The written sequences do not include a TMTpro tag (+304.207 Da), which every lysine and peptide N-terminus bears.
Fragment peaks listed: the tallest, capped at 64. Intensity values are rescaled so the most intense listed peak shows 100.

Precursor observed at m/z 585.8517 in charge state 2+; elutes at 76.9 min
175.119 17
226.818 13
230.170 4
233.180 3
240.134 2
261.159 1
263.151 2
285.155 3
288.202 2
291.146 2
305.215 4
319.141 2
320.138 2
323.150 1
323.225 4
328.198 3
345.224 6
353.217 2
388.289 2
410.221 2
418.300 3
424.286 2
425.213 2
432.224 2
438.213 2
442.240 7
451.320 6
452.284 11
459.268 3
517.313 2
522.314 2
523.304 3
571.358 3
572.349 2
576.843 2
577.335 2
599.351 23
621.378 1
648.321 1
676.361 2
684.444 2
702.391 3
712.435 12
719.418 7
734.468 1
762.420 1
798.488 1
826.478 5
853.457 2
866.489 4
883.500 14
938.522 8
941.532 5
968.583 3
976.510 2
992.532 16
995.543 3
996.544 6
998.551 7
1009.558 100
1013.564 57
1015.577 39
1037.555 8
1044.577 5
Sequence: FFINGIR
Match probability: 99%
Matched intensity: 29%
Bond coverage: 6 of 6
Fragment annotation: b2 599.351 | y1 175.119 | b5 883.500 | b3 712.435 | b1 452.284 | y4-NH3 442.240 | y6 719.418 | y3 345.224 | b4 826.478 | cleaved tag 305.215 | y4 459.268 | int. ING 285.155 | a2 571.358 | y6-NH3 702.391 | y3-NH3 328.198 | a1 424.286 | int. FING 432.224 | y2 288.202 | parent-NH3++ 577.335 | a3 684.444 | y5 572.349 | parent-H2O++ 576.843 | a4 798.488

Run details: enzyme=trypsin. Instrument of acquisition: Orbitrap Fusion Lumos.